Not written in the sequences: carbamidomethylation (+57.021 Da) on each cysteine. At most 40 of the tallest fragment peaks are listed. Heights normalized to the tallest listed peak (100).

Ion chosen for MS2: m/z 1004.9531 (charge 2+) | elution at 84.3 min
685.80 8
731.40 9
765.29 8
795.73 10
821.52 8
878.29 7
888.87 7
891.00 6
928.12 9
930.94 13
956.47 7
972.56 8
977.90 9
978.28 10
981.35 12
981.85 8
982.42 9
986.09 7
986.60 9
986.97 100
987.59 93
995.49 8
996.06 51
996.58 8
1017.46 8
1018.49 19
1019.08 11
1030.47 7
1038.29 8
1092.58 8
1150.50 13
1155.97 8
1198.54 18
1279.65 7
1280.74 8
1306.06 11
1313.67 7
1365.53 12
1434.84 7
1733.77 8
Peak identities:
731.40	y(7)
972.56	y(9)
996.06	p-18^2+
1150.50	b(10)
1280.74	y(12)
1365.53	b(12)
1733.77	b(16)
Best candidate: SFFDMTNHGLQSGPDVEK (confidence 90%)
Chemical formula: C87H129N23O30S
Precursor error: -4.0 ppm
Cleavages seen: 6 of 17
Neutral mass: 2007.892 Da
Order not shown by the fragments: S1-T6, N7-G9, G13-V16, E17-K18

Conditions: The analysed material came from Prymnesium parvum. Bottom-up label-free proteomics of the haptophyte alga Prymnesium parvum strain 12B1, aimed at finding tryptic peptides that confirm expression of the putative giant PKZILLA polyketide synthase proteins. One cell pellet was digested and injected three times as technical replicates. Experimental condition: strain: 12B1; material: lyophilized cell pellet; extract: tryptic peptides (urea/SDS lysate). Cleaved with trypsin. For these measurements the instrument was Orbitrap Fusion and fragmentation was done by CID. Fragments were measured at unit resolution, so match them within 0.5 m/z.